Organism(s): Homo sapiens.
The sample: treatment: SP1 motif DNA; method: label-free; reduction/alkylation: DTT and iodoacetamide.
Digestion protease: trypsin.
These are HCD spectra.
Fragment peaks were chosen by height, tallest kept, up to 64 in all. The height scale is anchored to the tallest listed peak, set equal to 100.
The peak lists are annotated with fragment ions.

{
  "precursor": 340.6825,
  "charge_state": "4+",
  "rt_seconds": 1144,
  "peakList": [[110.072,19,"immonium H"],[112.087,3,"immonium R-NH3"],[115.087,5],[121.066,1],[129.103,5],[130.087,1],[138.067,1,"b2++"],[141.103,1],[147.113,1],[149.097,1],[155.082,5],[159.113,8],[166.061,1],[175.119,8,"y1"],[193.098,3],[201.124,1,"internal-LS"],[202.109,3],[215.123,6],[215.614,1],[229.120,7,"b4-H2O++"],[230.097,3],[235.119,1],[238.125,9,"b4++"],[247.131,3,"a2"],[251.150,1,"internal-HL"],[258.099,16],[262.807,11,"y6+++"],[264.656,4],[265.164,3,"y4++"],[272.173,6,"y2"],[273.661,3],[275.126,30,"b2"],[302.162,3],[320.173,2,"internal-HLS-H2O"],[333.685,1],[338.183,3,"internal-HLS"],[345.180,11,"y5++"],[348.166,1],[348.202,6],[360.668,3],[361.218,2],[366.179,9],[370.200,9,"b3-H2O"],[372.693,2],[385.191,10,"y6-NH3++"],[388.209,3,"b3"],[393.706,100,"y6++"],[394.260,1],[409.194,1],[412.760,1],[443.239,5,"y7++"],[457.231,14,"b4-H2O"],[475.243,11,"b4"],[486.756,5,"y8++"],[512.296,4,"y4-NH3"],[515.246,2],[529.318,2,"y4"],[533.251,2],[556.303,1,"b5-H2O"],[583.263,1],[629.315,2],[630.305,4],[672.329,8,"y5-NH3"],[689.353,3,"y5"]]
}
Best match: HHLSVPC[Carbamidomethyl]TRPR
Certainty: near certain
Theoretical neutral mass: 1358.6990 Da; Error: +1.4 ppm; Explained intensity: 72%; Bond coverage: 8 of 10; Source protein: F-box DNA helicase 1 (FBH1, Q8NFZ0); Position in protein: 150-160; Protein's organism: Homo sapiens; Observed mass: 1358.701 Da; Order not fixed by the main ion series: T8-R9